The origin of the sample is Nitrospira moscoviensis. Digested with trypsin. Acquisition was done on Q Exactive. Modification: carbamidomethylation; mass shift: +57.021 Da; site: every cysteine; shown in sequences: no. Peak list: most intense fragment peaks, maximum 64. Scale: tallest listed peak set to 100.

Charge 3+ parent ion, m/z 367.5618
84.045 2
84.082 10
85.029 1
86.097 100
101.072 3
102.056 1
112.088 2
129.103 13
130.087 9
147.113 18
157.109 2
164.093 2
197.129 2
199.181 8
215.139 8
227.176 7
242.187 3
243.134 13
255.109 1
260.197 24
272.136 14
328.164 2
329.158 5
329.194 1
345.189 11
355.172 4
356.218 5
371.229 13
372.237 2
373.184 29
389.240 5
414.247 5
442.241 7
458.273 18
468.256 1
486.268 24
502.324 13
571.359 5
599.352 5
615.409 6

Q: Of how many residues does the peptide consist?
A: Its length is 9 residues.

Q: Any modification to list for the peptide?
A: No modification to report.

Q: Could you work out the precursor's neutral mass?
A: Multiplying (m/z − 1.00728) by 3 gives a neutral mass of 1099.664 Da.

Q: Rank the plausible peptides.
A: {"KKQVEVEIK": "very high, 98%"}

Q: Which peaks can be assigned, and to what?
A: 147.11 (y1) | 260.20 (y2) | 389.24 (y3) | 129.10 (b2^2) | 130.09 (y1-NH3) | 242.19 (y2-H2O) | 371.23 (y3-H2O) | 599.35 (y5-H2O) | 215.14 (int. EI-CO) | 243.13 (int. EI) | 84.05 (Imm-E-H2O) | 84.08 (Imm-K-NH3) | 86.10 (Imm-L/I) | 101.07 (Imm-Q) | 102.06 (Imm-E)

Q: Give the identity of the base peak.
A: The ion Imm-L/I gives the peak at m/z 86.097; it corresponds to the immonium ion of leucine or isoleucine.

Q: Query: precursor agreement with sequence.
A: The calculated value is m/z 367.5606, and the resulting error is +3.1 ppm.

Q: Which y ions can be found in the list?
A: y1, y2 and y3.

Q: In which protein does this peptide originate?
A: Uncharacterized protein (NITMOv2_3568, A0A0K2GG83), residues 2 to 10.